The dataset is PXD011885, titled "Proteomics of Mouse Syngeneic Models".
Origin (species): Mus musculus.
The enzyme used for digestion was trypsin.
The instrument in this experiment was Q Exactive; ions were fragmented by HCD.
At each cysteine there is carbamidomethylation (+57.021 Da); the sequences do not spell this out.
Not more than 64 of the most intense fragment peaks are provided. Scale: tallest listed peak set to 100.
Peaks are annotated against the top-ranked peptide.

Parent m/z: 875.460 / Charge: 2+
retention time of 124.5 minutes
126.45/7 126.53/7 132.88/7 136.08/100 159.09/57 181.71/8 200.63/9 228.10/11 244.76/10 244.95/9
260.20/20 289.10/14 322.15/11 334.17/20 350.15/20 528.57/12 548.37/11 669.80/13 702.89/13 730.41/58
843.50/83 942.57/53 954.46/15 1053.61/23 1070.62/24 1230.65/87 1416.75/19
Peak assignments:
260.20	y2 +LK
730.41	y6
843.50	y7 +I
942.57	y8 +V
1070.62	y9 +Q
1230.65	y10 +C
1416.75	y11 +W
334.17	b3 +GLY
1053.61	y9-NH3
289.10	internal-CQ
350.15	internal-YW
136.08	Imm-Y
159.09	Imm-W
Sequences that fit:
* GLYWCQVIENNILK, probability 99%
PTMs: only the fixed ones | Formula: C80H124N20O22S | Theoretical neutral mass: 1748.8920 Da | Intensity explained: 80% | Cleavages seen: 7 of 13 | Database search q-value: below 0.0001 | Residues whose order the peaks leave open: G1-Y3, E9-I12, L13-K14